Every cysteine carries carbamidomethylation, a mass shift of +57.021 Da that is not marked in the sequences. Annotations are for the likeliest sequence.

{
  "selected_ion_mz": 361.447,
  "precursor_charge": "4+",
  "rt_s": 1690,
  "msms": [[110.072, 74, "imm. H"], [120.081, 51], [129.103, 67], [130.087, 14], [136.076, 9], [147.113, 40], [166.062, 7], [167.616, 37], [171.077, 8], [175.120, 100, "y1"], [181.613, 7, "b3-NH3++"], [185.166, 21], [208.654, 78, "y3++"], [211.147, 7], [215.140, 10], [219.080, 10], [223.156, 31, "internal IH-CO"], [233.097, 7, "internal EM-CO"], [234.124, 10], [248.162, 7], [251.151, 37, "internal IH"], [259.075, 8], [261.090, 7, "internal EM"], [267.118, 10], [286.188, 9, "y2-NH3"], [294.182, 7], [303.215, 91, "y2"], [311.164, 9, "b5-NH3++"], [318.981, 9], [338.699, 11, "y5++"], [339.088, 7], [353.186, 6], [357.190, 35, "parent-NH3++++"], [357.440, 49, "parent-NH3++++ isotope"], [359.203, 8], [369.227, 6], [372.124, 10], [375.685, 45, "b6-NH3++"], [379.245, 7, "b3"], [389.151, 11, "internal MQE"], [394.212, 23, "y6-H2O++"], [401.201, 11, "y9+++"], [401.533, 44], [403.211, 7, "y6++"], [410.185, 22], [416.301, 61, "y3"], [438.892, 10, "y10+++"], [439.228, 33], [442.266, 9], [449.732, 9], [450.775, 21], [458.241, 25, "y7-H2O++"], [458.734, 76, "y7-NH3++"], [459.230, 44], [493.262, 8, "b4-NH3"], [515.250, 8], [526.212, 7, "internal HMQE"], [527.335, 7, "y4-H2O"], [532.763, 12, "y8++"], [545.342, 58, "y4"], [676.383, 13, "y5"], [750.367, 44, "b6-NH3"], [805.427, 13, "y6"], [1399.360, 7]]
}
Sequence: KIHMQEMELKR
P(correct): 99%
Other contenders: none found
Elemental formula: C61H107N19O17S2
Share of listed intensity explained: 63%
Cleavages seen: 9 of 10
Protein: RalBP1-associated Eps domain-containing protein 1 (REPS1, Q96D71)
Protein's organism: Homo sapiens
Measured neutral mass: 1441.759 Da
Residues whose order the peaks leave open: M4-Q5

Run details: The sample was obtained from Homo sapiens. Spectra were acquired by HCD fragmentation.